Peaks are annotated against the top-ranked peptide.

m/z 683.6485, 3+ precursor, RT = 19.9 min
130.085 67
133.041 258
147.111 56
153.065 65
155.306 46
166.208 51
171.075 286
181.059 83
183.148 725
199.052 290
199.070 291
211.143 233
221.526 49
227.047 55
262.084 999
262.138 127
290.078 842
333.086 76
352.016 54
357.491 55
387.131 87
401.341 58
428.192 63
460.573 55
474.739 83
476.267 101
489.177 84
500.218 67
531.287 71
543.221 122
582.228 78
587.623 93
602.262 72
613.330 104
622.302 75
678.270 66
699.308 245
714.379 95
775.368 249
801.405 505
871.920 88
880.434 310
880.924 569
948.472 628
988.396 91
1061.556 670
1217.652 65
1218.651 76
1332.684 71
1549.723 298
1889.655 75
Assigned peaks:
130.085: y1-NH3
133.041: a1
147.111: y1
183.148: internal-PI-CO
211.143: internal-PI
262.084: a2
262.138: y2
290.078: b2
333.086: internal-GC[Carbamidomethyl]D
387.131: b3
428.192: internal-PIGC[Carbamidomethyl]
474.739: y8^2
476.267: y4
500.218: b4
531.287: y9^2
543.221: internal-PIGC[Carbamidomethyl]D
613.330: y5
714.379: y6
775.368: y14^2
801.405: y7
871.920: y16-NH3^2
880.434: y16^2
948.472: y8
988.396: b9
1061.556: y9
1217.652: y11
1218.651: y11 13C
1332.684: y12
1549.723: y14
Peptide candidates: {"C[Carbamidomethyl]EPIGC[Carbamidomethyl]DGVLFSTHTLDK": 0.99}
Mods: carbamidomethylation on C1 and carbamidomethylation on C6; Elemental formula: C87H137N23O30S2; Calculated monoisotopic mass: 2047.9343 Da; Precursor error: -5.2 ppm; Cleavages seen: 13 of 17; Organism: Mus musculus; Precursor neutral mass: 2047.924 Da; Order not fixed by the main ion series: C1-E2, G5-C6, G8-V9, T15-L16

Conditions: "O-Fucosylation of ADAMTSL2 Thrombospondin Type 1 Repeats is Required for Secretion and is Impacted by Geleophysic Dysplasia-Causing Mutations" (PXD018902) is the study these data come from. The sample comes from Mus musculus. Conditions of this sample: strain: HEK293T (expression host); material: purified recombinant ADAMTSL2-Myc-6xHis protein. Peptides were produced with trypsin as the protease. The fragmentation method was HCD, and the measurements were made on Q Exactive.